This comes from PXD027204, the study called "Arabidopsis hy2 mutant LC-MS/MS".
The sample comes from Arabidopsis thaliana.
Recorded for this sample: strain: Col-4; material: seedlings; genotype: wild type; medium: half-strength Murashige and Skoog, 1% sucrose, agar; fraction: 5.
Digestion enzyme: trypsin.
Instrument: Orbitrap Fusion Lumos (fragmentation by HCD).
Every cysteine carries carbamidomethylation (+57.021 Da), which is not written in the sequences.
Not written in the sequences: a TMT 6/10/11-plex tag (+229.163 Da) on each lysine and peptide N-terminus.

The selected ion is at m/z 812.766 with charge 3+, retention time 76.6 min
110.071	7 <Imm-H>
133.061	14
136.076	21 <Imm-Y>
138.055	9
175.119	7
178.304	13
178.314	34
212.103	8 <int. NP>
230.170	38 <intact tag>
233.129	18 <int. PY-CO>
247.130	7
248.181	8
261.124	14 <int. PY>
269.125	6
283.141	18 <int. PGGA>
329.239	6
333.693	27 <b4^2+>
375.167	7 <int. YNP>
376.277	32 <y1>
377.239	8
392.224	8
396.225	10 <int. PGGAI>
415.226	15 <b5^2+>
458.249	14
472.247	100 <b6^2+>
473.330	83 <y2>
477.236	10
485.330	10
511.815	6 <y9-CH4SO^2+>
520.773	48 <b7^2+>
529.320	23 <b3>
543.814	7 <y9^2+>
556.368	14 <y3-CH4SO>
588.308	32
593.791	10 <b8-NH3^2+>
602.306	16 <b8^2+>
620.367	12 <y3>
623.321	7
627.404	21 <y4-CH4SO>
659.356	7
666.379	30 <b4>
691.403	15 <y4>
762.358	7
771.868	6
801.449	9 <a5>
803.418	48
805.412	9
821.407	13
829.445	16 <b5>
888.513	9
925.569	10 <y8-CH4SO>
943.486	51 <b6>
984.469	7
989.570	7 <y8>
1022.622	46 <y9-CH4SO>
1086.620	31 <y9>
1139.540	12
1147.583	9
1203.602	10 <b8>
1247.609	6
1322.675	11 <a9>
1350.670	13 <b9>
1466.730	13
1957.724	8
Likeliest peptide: EGLHYNPYFPGGAIAM(+15.99)PK [high]
Modifications: oxidation on M16 | Molecular formula: C108[13C]8H172N24[15N]2O29S | Calculated monoisotopic mass: 2435.2713 Da | Intensity explained: 70% | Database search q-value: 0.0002 | Neutral mass: 2435.276 Da | Residues the ladder does not order: E1-L3, G11-I14